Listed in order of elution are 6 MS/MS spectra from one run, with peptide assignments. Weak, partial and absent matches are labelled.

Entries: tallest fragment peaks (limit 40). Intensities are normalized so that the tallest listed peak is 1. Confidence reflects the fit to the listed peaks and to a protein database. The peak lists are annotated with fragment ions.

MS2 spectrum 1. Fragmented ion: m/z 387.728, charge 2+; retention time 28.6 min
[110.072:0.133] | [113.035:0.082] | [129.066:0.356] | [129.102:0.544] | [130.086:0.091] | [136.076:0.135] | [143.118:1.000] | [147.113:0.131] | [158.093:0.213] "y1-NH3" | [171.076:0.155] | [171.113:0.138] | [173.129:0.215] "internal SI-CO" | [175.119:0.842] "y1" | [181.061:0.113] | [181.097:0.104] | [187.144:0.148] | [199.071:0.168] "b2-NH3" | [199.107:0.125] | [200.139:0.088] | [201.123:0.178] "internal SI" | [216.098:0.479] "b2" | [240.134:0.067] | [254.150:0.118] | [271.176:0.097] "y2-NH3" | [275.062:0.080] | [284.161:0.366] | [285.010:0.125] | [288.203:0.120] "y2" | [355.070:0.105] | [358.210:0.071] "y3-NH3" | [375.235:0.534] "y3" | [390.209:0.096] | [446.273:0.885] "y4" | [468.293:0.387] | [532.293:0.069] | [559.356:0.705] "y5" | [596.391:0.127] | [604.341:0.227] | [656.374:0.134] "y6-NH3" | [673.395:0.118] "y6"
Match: TNLASIR (firm, 99%)
Modified residues: none | Monoisotopic mass: 773.4396 Da | Neutral mass: 773.441 Da | Order not shown by the fragments: none

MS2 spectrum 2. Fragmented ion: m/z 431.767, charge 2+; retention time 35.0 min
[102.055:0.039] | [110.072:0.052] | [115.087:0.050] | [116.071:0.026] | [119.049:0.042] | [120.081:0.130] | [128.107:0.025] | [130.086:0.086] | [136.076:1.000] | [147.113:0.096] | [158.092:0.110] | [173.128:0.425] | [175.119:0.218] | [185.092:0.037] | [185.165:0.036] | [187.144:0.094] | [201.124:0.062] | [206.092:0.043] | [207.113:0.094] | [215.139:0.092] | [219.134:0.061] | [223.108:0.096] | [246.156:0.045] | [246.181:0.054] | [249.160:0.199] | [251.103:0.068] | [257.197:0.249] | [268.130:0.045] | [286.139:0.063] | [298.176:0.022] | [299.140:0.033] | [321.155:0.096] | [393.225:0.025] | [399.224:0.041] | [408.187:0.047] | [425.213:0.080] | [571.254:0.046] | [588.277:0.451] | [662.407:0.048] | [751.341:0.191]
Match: no peptide assigned
Neutral mass: 861.519 Da

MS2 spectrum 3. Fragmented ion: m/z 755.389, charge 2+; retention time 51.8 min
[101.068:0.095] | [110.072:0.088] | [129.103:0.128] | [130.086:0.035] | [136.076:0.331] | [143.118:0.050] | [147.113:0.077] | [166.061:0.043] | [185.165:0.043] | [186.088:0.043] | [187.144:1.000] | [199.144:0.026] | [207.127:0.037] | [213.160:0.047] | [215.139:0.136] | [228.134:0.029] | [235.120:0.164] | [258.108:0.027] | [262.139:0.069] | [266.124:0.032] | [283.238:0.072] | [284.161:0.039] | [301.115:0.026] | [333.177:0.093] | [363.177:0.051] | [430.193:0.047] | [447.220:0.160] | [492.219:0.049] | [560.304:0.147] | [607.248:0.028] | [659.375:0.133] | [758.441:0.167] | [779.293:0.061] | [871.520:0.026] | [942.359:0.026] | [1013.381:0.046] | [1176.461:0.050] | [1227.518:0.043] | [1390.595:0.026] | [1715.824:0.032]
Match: unknown
Neutral mass: 1508.763 Da

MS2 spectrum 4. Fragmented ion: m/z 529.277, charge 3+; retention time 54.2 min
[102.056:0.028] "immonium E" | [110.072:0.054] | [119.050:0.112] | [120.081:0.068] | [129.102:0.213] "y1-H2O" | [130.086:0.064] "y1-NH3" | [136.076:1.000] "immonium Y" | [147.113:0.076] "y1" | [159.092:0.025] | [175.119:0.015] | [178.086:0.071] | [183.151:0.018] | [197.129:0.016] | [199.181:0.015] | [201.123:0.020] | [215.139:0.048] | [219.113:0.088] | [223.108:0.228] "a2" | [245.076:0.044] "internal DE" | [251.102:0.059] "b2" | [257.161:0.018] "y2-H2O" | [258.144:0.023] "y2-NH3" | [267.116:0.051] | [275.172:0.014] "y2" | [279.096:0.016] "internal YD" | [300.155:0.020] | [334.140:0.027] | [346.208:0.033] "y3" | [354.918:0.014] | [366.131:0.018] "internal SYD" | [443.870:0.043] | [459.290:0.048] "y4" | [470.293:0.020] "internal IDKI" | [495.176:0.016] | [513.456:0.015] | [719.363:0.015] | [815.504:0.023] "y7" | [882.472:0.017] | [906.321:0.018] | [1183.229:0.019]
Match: YSYDEIDKIIAQK (good, 95%)
Modified residues: none | Monoisotopic mass: 1584.8035 Da | Neutral mass: 1584.809 Da | Order not shown by the fragments: Y1-S2, Y3-I6, D7-I9

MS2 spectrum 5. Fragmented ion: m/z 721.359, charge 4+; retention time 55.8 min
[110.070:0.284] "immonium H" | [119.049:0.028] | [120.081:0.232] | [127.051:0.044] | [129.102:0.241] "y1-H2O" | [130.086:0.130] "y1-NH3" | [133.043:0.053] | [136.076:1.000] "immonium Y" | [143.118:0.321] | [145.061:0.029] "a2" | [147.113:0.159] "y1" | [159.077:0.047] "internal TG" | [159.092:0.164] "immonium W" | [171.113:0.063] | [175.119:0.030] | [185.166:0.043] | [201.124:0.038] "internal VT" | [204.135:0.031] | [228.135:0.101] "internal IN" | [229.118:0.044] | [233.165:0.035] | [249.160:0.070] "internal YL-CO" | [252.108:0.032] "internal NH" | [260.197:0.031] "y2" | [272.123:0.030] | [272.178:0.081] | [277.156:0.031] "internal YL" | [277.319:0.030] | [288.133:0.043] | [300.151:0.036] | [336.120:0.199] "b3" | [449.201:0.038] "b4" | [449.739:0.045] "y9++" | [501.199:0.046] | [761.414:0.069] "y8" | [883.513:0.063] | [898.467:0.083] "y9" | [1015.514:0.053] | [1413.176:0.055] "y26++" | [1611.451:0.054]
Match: GDYLVSGENHINVTGEWLHGATASNLK (good, 90%)
Modified residues: none | Monoisotopic mass: 2881.3995 Da | Neutral mass: 2881.407 Da | Order not shown by the fragments: D2-Y3, V5-L18, G20-N25

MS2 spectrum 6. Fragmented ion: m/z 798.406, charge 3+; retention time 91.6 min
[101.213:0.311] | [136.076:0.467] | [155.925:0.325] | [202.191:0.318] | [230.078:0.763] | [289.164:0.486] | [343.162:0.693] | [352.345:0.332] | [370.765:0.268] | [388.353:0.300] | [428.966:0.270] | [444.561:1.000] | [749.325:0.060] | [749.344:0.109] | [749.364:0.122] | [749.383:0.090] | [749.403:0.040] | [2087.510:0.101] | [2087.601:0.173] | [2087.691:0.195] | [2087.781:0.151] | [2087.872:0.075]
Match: unidentified
Neutral mass: 2392.196 Da

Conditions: Recorded for this sample: material: cell pellet. Digested with trypsin. Instrument for these spectra: Q Exactive.